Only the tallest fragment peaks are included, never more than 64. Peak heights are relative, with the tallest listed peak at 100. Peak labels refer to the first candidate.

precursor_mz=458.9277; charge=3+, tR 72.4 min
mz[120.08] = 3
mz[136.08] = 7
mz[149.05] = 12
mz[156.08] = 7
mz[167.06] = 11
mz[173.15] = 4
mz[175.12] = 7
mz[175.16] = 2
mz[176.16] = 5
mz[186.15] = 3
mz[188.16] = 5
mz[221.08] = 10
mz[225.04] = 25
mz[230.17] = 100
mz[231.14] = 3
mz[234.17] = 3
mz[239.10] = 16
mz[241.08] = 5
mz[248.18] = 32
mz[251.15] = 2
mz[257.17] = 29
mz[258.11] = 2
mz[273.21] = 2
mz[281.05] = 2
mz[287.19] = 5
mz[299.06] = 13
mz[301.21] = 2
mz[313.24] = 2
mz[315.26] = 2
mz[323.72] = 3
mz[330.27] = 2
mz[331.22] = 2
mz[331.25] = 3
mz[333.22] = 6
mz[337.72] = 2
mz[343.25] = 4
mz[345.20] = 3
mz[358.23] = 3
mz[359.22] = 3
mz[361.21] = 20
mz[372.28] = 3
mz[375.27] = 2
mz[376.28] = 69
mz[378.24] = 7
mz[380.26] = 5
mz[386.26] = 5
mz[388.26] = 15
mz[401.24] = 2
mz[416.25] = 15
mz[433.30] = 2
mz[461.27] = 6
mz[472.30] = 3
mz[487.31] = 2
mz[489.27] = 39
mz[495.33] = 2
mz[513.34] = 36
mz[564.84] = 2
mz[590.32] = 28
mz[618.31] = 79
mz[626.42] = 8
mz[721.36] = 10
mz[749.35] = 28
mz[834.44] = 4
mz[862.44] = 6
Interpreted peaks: 376.28 y1, 513.34 y2, 257.17 y2^2, 626.42 y3, 361.21 b1, 489.27 b2, 618.31 b3, 749.35 b4, 862.44 b5, 495.33 y2-18, 333.22 a1, 461.27 a2, 590.32 a3, 721.36 a4, 834.44 a5, 251.15 int(LH), 258.11 int(QE), 230.17 whole tag
Proposed sequence: [TMT6plex]-MQEMLHK[TMT6plex]
Probability correct: 99%
Mods: a TMT 6/10/11-plex tag on the N-terminus and a TMT 6/10/11-plex tag on K7; Elemental formula: C54[13C]8H105N13[15N]2O15S2; Theoretical neutral mass: 1373.7565 Da; Mass error: +3.5 ppm; Share of listed intensity explained: 63%; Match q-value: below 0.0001; Species: Mus musculus; Neutral mass: 1373.761 Da; Order taken from the database: none

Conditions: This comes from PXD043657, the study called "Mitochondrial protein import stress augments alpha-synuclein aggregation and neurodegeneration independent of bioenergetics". Source species: Mus musculus. Experimental condition: material: spinal cord, Triton X-100 insoluble fraction; extract: 0.5% Triton X-100 insoluble fraction. Protease used: trypsin. Data were collected on Orbitrap Fusion Lumos.